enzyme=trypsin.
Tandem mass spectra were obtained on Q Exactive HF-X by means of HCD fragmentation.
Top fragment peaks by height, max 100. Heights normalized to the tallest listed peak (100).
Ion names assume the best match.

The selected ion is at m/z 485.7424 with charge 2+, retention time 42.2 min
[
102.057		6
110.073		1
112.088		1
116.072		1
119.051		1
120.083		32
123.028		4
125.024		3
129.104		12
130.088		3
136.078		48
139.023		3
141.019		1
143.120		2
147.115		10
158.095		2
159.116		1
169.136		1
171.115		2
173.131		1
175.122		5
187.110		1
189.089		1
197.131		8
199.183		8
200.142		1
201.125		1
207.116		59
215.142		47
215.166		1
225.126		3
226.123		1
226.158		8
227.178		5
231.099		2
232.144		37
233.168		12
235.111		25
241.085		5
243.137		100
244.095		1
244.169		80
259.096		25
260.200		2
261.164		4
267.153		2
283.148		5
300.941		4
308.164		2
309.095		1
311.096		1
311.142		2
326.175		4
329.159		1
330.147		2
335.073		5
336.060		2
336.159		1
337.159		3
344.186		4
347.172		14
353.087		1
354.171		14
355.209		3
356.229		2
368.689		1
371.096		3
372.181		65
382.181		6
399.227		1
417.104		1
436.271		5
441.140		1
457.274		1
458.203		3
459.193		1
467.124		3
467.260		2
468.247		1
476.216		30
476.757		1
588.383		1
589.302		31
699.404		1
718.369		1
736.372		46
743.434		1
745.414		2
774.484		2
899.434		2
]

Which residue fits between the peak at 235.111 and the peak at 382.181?
Between the peaks lies a gap of 147.070, matching phenylalanine (F), for which the residue mass is 147.068.

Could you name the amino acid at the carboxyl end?
R = arginine.

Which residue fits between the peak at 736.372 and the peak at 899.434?
The gap comes to 163.062. The residue that fits is tyrosine (Y), residue mass 163.063.

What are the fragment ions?
y1 at 175.122; y2 at 232.144; y3 at 347.172; y4 at 476.216; y5 at 589.302; y6 at 736.372; y6++ at 368.689; y7 at 899.434; b2 at 235.111; b3 at 382.181; y1-NH3 at 158.095; y3-H2O at 329.159; y3-NH3 at 330.147; y4-H2O at 458.203; y4-NH3 at 459.193; a2 at 207.116; Imm-E at 102.057; Imm-R-NH3 at 112.088; Imm-F at 120.083; Imm-Y at 136.078

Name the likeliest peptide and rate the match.
AYFLEN(deam)GR
Probability: 99%

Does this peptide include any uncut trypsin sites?
Missed cleavages: none.

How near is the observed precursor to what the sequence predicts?
Compared with the calculated m/z (485.7351), the error amounts to +15.1 ppm.